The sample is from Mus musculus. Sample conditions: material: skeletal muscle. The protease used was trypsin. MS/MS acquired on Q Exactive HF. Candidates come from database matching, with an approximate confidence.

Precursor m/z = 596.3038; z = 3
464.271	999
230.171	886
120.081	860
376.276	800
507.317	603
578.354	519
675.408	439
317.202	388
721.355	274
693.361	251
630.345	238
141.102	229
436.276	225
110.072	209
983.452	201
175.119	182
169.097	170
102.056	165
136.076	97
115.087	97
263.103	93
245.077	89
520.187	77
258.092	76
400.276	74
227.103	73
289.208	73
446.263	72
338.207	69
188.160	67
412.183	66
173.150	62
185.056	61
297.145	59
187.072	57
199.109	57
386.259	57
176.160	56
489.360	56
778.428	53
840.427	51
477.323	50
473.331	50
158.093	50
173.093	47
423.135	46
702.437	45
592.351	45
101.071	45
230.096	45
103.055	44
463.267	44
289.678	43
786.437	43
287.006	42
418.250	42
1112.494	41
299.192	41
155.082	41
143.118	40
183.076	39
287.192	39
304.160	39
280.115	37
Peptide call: (tmt)-SFPC(cam)FDEPAMK(tmt), probability 0.99
Molecular formula: C75[13C]8H125N15[15N]2O22S2 | Error: +3.4 ppm | Intensity explained: 77% | Bond coverage: 8 of 10 | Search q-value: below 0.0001 | Protein's organism: Mus musculus
What each peak is: 102.06 -> E immonium, 120.08 -> F immonium, 141.10 -> int PA-CO, 169.10 -> int PA, 199.11 -> int EP-CO, 227.10 -> int EP, 230.10 -> int PC(cam)-CO, 230.17 -> intact tag, 245.08 -> int DE, 258.09 -> int PC(cam), 263.10 -> int FD, 289.21 -> a(1)+, 289.68 -> y(3)++, 317.20 -> b(1)+, 338.21 -> y(4)++, 376.28 -> y(1)+, 423.14 -> int C(cam)FD, 436.28 -> a(2)+, 446.26 -> b(2)-H2O+, 464.27 -> b(2)+, 507.32 -> y(2)+, 520.19 -> int PC(cam)FD, 578.35 -> y(3)+, 675.41 -> y(4)+, 693.36 -> a(4)+, 721.36 -> b(4)+, 786.44 -> y(5)-H2O+, 983.45 -> b(6)+, 1112.49 -> b(7)+